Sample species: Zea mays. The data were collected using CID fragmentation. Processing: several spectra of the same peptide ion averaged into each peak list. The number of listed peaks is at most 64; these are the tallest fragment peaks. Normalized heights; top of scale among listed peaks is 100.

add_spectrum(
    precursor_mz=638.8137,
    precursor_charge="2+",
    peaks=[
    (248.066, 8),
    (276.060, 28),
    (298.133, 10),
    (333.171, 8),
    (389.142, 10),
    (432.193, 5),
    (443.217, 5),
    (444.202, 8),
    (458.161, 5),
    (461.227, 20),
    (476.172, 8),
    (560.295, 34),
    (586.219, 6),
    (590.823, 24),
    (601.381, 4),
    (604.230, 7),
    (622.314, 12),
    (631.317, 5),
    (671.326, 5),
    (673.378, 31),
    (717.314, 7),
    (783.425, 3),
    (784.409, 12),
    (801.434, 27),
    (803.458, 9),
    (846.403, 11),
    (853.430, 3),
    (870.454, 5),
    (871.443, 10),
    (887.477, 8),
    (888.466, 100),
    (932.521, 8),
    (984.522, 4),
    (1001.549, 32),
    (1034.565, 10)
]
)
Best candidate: DC[Carbamidomethyl]ISQIVQDAK
Est. probability: 0.99
Close rivals: n/a
PTMs: carbamidomethylation on C2
Formula: C52H89N15O20S
Theoretical neutral mass: 1275.6129 Da
Share of listed intensity explained: 77%
Stretches of unproven order: D1-C2, D9-K11
Ions assigned:
248.066,a2
276.060,b2
333.171,y3
389.142,b3
443.217,y4-H2O
444.202,y4-NH3
458.161,b4-H2O
461.227,y4
476.172,b4
560.295,y5
586.219,b5-H2O
604.230,b5
673.378,y6
717.314,b6
783.425,y7-H2O
784.409,y7-NH3
801.434,y7
870.454,y8-H2O
871.443,y8-NH3
888.466,y8
984.522,y9-NH3
1001.549,y9